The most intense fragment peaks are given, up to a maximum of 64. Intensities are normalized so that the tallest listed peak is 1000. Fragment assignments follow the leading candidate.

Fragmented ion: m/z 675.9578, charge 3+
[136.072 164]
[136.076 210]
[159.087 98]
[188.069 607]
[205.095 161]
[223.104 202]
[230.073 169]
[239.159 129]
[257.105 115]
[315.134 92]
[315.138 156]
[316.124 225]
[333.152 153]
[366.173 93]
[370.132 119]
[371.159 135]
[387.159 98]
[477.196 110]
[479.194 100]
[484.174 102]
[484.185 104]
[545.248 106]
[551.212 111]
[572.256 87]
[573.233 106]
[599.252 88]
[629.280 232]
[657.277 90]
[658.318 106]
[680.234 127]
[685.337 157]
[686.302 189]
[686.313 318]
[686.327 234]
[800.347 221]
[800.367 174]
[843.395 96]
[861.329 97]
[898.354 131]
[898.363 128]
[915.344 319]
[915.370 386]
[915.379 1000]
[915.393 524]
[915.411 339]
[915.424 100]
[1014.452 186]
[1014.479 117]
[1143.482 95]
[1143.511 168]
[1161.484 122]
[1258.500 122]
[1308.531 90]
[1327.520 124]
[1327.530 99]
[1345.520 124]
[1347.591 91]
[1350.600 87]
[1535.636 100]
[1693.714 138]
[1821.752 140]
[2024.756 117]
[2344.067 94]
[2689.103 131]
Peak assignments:
136.076  imm. Y
205.095  y_1
316.124  y_2-NH3
333.152  y_2
370.132  b_3-NH3
387.159  b_3
572.256  b_9^2
573.233  b_4
686.327  b_5
800.367  b_6
898.363  b_7-NH3
915.393  b_7
1014.452  b_8
1143.511  b_9
1327.530  b_11-H2O
1693.714  b_14
1821.752  b_15
Proposed peptide: DDRWINDVEDSYGQQW (prob. 99%)
PTMs: none | Mass error: +0.8 ppm | Matched intensity: 27% | Bonds covered: 9 of 15 | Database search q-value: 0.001 | From protein: Sodium/potassium-transporting ATPase subunit alpha-1 (ATP1A1, P05023) | Species: Homo sapiens | Neutral mass: 2024.852 Da

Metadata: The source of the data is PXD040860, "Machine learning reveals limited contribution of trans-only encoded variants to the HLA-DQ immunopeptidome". organism=Homo sapiens. Conditions of this sample: run type: fraction series; strain: IHW09061; material: HLA-homozygous B lymphoblastoid cells; medium: RPMI with 15% fetal bovine serum and sodium pyruvate; extract: HLA-DQ-bound peptides (SPVL3 antibody affinity eluate); fraction: RP-HPLC fraction 24. Note that the peptides were measured with no protease digestion. Instrument for these spectra: TripleTOF 5600.